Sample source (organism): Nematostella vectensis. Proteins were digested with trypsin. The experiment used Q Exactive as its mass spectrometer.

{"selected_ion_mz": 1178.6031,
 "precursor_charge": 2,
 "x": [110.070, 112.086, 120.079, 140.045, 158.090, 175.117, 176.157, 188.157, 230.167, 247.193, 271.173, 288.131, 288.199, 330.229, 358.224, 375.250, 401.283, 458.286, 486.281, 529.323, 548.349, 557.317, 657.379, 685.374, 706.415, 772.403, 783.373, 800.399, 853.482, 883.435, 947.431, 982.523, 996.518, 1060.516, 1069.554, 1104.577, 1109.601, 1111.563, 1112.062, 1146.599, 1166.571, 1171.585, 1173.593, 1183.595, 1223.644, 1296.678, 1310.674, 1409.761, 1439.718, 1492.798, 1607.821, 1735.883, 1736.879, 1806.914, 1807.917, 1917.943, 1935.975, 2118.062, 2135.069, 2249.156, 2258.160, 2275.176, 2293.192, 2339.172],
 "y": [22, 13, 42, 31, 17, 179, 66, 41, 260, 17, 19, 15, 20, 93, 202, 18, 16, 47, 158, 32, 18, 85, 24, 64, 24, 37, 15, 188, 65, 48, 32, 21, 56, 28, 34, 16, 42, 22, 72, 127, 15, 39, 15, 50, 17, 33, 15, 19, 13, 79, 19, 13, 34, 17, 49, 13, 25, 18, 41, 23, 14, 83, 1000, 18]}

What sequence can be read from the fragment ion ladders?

The uncharged mass of the precursor at m/z 1178.6031 (2+) is 2355.192 Da.

We read the y series from the C-terminus, starting from water plus a proton (19.018):
y1 175.117: +156.099 = R
y2 288.199: +113.082 = L/I
y3 401.283: +113.084 = L/I
y4 548.349: +147.066 = F
y6 706.415: +158.066 = a gap that may be A + S, or G + T (this step gives no order)
y7 853.482: +147.067 = F
y8 982.523: +129.041 = E
y9 1069.554: +87.031 = S
y10 1183.595: +114.041 = N
y11 1296.678: +113.083 = L/I
y12 1409.761: +113.083 = L/I
Last y ion to whole peptide (MH+): 946.44 = a stretch of undetermined residues

b ladder as read from the N-terminus, with a proton (1.007) as the base:
b1 358.224: +357.217 = Q with the terminal +229.16
b2 486.281: +128.057 = Q
b3 557.317: +71.036 = A
b4 685.374: +128.057 = Q
b5 800.399: +115.025 = D
b6 947.431: +147.032 = M(+15.99)
b7 1060.516: +113.085 = L/I
b8 1173.593: +113.077 = L/I

From these steps alone: (+229.16)-QQAQDM(+15.99)LLNSEF<gap 158.066>FLLR. Each L may be isoleucine.

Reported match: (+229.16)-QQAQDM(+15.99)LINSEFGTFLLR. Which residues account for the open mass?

GT weighs 158.069, for the gap of 158.066.
Whole peptide: calculated 2355.210 Da, measured 2355.192.

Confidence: very high, 99%
Labelled peaks: {"y1": 175.117, "y2": 288.199, "y3": 401.283, "y4": 548.349, "y6": 706.415, "y7": 853.482, "y8": 982.523, "y9": 1069.554, "y10": 1183.595, "y11": 1296.678, "y12": 1409.761, "b1": 358.224, "b2": 486.281, "b3": 557.317, "b4": 685.374, "b5": 800.399, "b6": 947.431, "b7": 1060.516, "b8": 1173.593, "y1-NH3": 158.090, "y2-NH3": 271.173, "y10-NH3": 1166.571, "y13-CH4SO": 1492.798, "y14-CH4SO": 1607.821, "y15-CH4SO": 1735.883, "y16-CH4SO": 1806.914, "b5-NH3": 783.373, "b6-CH4SO": 883.435, "b7-CH4SO": 996.518, "b8-CH4SO": 1109.601, "b9-CH4SO": 1223.644, "b10-CH4SO": 1310.674, "b11-CH4SO": 1439.718, "a1": 330.229, "a2": 458.286, "a3": 529.323, "a4": 657.379, "a5": 772.403, "parent-CH4SO²⁺": 1146.599, "imm. R-NH3": 112.086, "imm. F": 120.079, "tag ion": 230.167}